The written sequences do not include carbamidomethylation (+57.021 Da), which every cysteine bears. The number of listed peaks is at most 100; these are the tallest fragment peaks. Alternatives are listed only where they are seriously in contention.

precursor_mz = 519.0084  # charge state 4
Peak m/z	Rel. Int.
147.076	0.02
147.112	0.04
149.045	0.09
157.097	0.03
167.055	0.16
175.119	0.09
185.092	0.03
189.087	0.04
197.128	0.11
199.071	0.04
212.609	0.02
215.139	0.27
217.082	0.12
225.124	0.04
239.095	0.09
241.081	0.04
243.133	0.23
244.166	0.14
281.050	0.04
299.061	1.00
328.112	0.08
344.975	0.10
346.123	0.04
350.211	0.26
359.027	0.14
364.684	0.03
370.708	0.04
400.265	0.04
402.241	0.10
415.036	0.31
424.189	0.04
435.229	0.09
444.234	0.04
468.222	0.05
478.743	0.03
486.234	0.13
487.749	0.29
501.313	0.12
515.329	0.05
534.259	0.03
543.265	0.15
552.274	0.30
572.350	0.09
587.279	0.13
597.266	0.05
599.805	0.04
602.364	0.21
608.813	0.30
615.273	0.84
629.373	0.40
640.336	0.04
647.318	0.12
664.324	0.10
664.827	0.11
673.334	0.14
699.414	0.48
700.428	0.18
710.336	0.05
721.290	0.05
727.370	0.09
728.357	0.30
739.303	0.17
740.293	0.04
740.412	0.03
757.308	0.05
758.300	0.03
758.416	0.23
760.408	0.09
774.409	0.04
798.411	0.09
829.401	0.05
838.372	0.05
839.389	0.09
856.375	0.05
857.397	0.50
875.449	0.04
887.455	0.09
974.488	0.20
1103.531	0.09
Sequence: ERAEELELESEEGATRPK, probability 99%
Mods: none
Molecular formula: C85H141N25O35
Monoisotopic mass: 2072.0022 Da
Error: +1.1 ppm
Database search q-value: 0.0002
Source protein: Ankyrin-2 (ANK2, Q01484)
Location: 3419-3436
Organism: Homo sapiens
Fragment assignments:
* 147.112 = y1
* 244.166 = y2
* 400.265 = y3
* 501.313 = y4
* 572.350 = y5
* 629.373 = y6
* 758.416 = y7
* 887.455 = y8
* 444.234 = y8++
* 974.488 = y9
* 487.749 = y9++
* 1103.531 = y10
* 552.274 = y10++
* 608.813 = y11++
* 673.334 = y12++
* 486.234 = b4
* 615.273 = b5
* 728.357 = b6
* 364.684 = b6++
* 857.397 = b7
* 740.412 = y7-H2O
* 370.708 = y7-H2O++
* 435.229 = y8-H2O++
* 478.743 = y9-H2O++
* 543.265 = y10-H2O++
* 599.805 = y11-H2O++
* 664.324 = y12-H2O++
* 664.827 = y12-NH3++
* 468.222 = b4-H2O
* 597.266 = b5-H2O
* 710.336 = b6-H2O
* 839.389 = b7-H2O
* 587.279 = a5
* 829.401 = a7
* 189.087 = int. ES-CO
* 199.071 = int. ES-H2O
* 215.139 = int. EL-CO
* 217.082 = int. ES
* 225.124 = int. EL-H2O
* 243.133 = int. EL
* 328.112 = int. ESE-H2O
* 346.123 = int. ESE
Apparently also in the isolation window: RPISADSAIMNPASK [z=3] - b6 640.336, y6 647.318, b7 727.370, b8 798.411

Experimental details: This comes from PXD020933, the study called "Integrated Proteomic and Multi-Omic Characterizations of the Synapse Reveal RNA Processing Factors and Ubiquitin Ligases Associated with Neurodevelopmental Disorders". Species listed for the study: Homo sapiens and Mus musculus. Experimental condition: material: fetal cortex; time: third trimester; extract: postsynaptic density fraction. Digestion enzyme: trypsin. The spectra come from Q Exactive, and fragmentation was by HCD.